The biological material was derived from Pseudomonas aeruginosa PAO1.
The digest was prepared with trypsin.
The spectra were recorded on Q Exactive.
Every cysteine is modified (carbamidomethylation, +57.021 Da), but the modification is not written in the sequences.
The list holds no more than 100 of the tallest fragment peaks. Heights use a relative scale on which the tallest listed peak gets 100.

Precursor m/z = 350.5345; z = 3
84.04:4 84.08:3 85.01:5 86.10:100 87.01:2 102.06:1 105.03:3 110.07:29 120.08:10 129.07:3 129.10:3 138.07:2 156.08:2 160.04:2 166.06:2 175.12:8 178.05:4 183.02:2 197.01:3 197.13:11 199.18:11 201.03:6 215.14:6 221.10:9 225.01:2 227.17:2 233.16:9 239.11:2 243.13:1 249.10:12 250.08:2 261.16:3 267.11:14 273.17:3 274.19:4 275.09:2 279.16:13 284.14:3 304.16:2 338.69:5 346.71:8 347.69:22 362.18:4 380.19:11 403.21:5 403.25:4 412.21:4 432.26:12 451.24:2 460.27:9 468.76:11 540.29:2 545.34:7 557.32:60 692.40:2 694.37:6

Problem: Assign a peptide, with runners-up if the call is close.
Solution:
1. LLEHPWVR	99%

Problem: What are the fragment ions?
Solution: imm(E-H2O) 84.04, imm(L/I) 86.10, imm(E) 102.06, imm(H) 110.07, y1 175.12, a2 199.18, LE-CO internal 215.14, b2 227.17, EH-CO internal 239.11, LE internal 243.13, EH-H2O internal 249.10, EH internal 267.11, y2 274.19, y4++ 279.16, PW internal 284.14, y5++ 347.69, LEH-H2O internal 362.18, LEH internal 380.19, y6-H2O++ 403.21, y6++ 412.21, y3 460.27, y7++ 468.76, y4-NH3 540.29, y4 557.32, y5 694.37

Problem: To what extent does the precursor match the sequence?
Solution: theoretical_mz=350.5345; error=-0.1 ppm.

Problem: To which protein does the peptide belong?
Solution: Probable non-ribosomal peptide synthetase (PA2402, Q9I179), residues 926 to 933.